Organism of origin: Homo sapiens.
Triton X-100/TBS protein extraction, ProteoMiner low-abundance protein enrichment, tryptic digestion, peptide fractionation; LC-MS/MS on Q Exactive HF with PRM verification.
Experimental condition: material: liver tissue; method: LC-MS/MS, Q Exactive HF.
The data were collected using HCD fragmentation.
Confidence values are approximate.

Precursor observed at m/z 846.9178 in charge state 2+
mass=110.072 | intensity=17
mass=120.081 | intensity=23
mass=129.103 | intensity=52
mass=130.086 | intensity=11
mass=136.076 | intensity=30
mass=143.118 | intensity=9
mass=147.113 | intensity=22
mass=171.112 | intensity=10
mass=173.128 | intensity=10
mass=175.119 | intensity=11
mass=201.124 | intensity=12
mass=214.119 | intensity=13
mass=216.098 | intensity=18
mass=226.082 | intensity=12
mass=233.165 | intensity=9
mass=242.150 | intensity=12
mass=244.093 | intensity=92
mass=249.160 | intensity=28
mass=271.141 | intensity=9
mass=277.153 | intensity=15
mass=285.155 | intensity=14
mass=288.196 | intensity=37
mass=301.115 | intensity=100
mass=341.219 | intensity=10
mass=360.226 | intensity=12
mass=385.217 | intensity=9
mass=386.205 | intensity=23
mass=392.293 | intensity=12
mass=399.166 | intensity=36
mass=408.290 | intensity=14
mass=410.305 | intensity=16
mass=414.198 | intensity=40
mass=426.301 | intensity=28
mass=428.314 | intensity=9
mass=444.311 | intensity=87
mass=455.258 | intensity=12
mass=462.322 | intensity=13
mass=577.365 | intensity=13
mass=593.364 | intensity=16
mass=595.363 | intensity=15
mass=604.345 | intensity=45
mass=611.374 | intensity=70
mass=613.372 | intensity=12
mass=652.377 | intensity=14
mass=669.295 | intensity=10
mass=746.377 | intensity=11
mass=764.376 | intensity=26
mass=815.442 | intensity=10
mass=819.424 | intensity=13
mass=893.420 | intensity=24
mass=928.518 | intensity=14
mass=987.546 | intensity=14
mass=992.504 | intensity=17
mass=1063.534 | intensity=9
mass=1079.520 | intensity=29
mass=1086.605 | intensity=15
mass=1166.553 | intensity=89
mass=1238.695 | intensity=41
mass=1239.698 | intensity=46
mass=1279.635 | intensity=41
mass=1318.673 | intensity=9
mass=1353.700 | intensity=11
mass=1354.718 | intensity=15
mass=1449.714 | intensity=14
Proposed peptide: NEGLISSVEC(cam)PFGGVK (prob. 0.99)
Modified residues: carbamidomethylation on C10
Monoisotopic mass: 1691.8189 Da
Mass error: +1.3 ppm
Matched intensity: 47%
Cleavages seen: 10 of 15
From protein: Succinate-semialdehyde dehydrogenase, mitochondrial (ALDH5A1, P51649)
Protein positions: 493-508
Species: Homo sapiens
Ion assignments: 120.081 immonium F; 129.103 y1-18; 130.086 y1-17; 143.118 int. GL-28; 147.113 y1; 171.112 int. GL; 173.128 int. IS-28; 201.124 int. IS; 214.119 int. GGV; 216.098 a2; 226.082 b2-18; 244.093 b2; 301.115 b3; 360.226 y4; 386.205 a4; 414.198 b4; 604.345 y6; 764.376 y7; 893.420 y8; 1079.520 y10; 1166.553 y11; 1279.635 y12